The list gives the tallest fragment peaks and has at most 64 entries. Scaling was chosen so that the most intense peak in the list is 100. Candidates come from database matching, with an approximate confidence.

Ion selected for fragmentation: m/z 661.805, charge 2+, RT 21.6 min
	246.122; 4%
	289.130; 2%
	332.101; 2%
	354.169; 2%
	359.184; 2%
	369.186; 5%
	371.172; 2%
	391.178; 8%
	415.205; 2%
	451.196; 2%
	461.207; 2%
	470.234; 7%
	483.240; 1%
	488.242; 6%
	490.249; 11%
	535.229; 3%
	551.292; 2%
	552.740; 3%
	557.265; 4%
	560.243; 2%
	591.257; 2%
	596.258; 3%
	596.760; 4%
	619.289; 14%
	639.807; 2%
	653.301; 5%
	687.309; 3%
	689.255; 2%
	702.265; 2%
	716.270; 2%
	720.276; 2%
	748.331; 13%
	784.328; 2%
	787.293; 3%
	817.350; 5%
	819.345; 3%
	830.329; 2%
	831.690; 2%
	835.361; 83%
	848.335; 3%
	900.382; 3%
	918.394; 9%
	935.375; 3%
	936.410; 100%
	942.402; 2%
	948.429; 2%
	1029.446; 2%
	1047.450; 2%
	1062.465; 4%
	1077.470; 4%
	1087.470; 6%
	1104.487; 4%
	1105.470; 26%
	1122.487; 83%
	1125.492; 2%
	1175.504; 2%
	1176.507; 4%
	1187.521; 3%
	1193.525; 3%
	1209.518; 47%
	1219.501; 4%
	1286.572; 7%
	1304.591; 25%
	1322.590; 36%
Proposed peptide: LSWTSEEVDEK [99%]
Molecular formula: C57H87N13O23
Matched intensity: 72%
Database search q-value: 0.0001
Source protein: Glutamate dehydrogenase (PDIGIT_LOCUS11818, A0A9W4UM32)
Neutral mass: 1321.595 Da
Order not shown by the fragments: none
Ion assignments: y3 (391.178), y4 (490.249), y5 (619.289), y6 (748.331), y7 (835.361), y8 (936.410), y9 (1122.487), y10 (1209.518), b4 (488.242), b9 (1047.450), b10 (1176.507), y7-H2O (817.350), y8-H2O (918.394), y9-NH3 (1105.470), y9-H2O 2+ (552.740), y10-H2O 2+ (596.258), b3-H2O (369.186), b4-H2O (470.234), b5-H2O (557.265), b9-H2O (1029.446)

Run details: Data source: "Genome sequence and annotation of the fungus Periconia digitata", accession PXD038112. The sample was obtained from Periconia digitata. Sample conditions: strain: Y3 (CNCM I-4278); material: mycelium. Peptides were generated by digestion with trypsin. Acquisition instrument: timsTOF Pro.